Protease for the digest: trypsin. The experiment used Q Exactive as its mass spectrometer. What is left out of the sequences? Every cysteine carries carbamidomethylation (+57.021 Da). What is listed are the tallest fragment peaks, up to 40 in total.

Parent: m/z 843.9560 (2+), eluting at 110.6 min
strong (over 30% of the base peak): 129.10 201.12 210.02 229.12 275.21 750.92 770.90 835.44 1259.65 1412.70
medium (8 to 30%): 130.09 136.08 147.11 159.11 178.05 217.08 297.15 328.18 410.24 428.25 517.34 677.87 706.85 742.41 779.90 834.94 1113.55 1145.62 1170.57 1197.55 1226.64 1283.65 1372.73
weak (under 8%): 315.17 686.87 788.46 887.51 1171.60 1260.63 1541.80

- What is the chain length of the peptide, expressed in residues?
  A total of 14 residues.

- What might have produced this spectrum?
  {"ADKLNEEVRDLEKK": "99%"}

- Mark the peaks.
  {"129.10": "y1-H2O", "130.09": "y1-NH3", "147.11": "y1", "201.12": "int(EV-CO)", "229.12": "int(EV)", "275.21": "y2", "297.15": "b3-H2O", "315.17": "b3", "410.24": "b4-H2O", "428.25": "b4", "517.34": "y4", "677.87": "y11-H2O++", "686.87": "y11++", "706.85": "b12++", "742.41": "y12-NH3++", "750.92": "y12++", "770.90": "b13++", "788.46": "y6", "834.94": "p-H2O++", "835.44": "p-NH3++", "887.51": "y7", "1145.62": "y9", "1170.57": "b10", "1259.65": "y10", "1283.65": "b11", "1372.73": "y11", "1412.70": "b12"}

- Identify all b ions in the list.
  b3, b4, b10, b11, b12 and b13.

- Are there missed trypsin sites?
  The enzyme failed to cut after K3, R9 and K13, giving a count of 3.